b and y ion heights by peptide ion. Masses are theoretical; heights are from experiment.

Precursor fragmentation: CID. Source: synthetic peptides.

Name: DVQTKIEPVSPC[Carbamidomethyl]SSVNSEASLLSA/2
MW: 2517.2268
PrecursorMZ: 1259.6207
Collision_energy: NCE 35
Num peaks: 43
403.255 1 y4+
444.209 4 b4+
490.287 2 y5+
561.324 1 y6+
572.304 4 b5+
685.388 12 b6+
690.367 1 y7+
721.353 1 b13++
777.399 1 y8+
814.403 50 b15++
814.430 50 b7+
871.425 1 b16++
891.442 3 y9+
911.483 2 b8+
979.462 2 b18++
990.510 2 y10+
1010.552 59 b9+
1014.981 3 b19++
1038.020 1 y20++
1058.497 8 b20++
1077.542 1 y11+
1088.544 9 y21++
1097.584 52 b10+
1115.039 42 b21++
1152.573 8 y22++
1164.574 4 y12+
1171.581 100 b22++
1194.636 2 b11+
1215.097 50 b23++
1324.605 1 y13+
1354.667 4 b12+
1421.658 39 y14+
1441.699 4 b13+
1508.690 51 y15+
1528.731 10 b14+
1607.758 1 y16+
1627.800 10 b15+
1704.811 45 y17+
1741.843 4 b16+
1828.875 2 b17+
1833.854 8 y18+
1946.938 2 y19+
1957.917 4 b18+

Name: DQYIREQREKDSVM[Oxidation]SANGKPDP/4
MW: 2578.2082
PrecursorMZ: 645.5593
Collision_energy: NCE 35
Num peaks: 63
231.098 1 y2+
244.093 2 b2+
257.137 1 y5++
314.158 1 y6++
328.150 5 y3+
363.853 1 b8+++
393.193 1 y8++
403.196 1 b6++
407.156 1 b3+
449.565 1 b10+++
454.550 1 y13+++
456.245 2 y4+
466.711 4 y9++
467.225 4 b7++
487.908 1 b11+++
497.565 1 y14+++
513.267 9 y5+
516.245 2 y10++
516.918 2 b12+++
520.240 1 b4+
545.275 5 b8++
549.598 2 y15+++
549.941 2 b13+++
559.761 8 y11++
592.284 47 y16+++
598.953 5 b14+++
617.274 100 y12++
627.310 40 y6+
635.299 3 y17+++
651.643 1 b16+++
673.844 4 b10++
676.341 1 b5+
681.322 2 y13++
687.332 1 y18+++
689.657 3 b17+++
698.347 4 y7+
708.664 2 b18+++
731.358 7 b11++
745.843 11 y14++
751.362 6 b19+++
774.874 3 b12++
785.379 13 y8+
805.384 11 b6+
822.056 26 b21+++
822.068 26 y21+++
823.894 1 y15++
824.408 14 b13++
887.923 1 y16++
897.926 4 b14++
932.414 3 y9+
933.442 2 b7+
941.442 1 b15++
952.444 1 y17++
976.960 2 b16++
1030.495 1 y18++
1031.483 1 y10+
1033.982 2 b17++
1062.492 3 b18++
1089.544 1 b8+
1118.515 1 y11+
1126.540 1 b19++
1168.569 1 y20++
1218.586 1 b9+

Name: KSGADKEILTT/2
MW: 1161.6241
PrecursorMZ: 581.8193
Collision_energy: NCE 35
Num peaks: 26
216.134 4 b2+
221.113 18 y2+
230.114 1 b5++
273.156 1 b3+
294.161 1 b6++
334.197 3 y3+
344.193 4 b4+
358.682 1 b7++
410.227 1 y7++
415.224 9 b8++
459.220 22 b5+
471.766 36 b9++
474.256 1 y9++
517.772 1 y10++
522.290 100 b10++
576.324 1 y5+
587.315 6 b6+
704.419 14 y6+
716.357 9 b7+
819.446 5 y7+
829.441 44 b8+
890.483 1 y8+
942.525 79 b9+
947.504 15 y9+
1034.536 53 y10+
1043.573 4 b10+